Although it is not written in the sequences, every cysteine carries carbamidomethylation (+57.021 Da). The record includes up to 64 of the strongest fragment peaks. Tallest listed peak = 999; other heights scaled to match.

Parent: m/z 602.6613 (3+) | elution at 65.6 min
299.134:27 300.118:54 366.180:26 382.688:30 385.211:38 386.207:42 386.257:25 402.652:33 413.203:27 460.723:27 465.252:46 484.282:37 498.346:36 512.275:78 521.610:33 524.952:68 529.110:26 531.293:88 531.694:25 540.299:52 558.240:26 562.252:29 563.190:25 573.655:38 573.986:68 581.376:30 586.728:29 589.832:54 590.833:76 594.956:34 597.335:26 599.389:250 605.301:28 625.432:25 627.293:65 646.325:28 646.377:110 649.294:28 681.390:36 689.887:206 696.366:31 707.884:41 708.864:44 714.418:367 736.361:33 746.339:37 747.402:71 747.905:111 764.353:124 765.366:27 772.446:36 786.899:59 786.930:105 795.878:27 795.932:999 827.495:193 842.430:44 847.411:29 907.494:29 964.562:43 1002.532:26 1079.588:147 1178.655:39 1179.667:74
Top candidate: SEPNSIVDHIDTLLPR (confidence 90%)
Mods: none
Molecular formula: C78H128N22O27
Precursor mass error: +16.7 ppm
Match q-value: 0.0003
From protein: MMS19 nucleotide excision repair protein (XAT740_LOCUS18278, A0A814P2A7)
Location: 878-893
Order not shown by the fragments: S1-N4, L13-R16
Marked peaks: 714.418 y6, 599.389 y5, 689.887 y12^2, 827.495 y7, 1079.588 y9, 646.377 y11^2, 786.930 y14-NH3^2, 531.293 y9-H2O^2, 589.832 y10^2, 540.299 y9^2, 964.562 y8, 1178.655 y10, 498.346 y4, 581.376 y5-H2O, 299.134 int PNS, 366.180 int DHI

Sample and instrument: The sample analysed here came from Adineta vaga. Conditions of this sample: material: whole animal soluble protein extract. Digestion was done with trypsin. The instrument in this experiment was timsTOF Pro.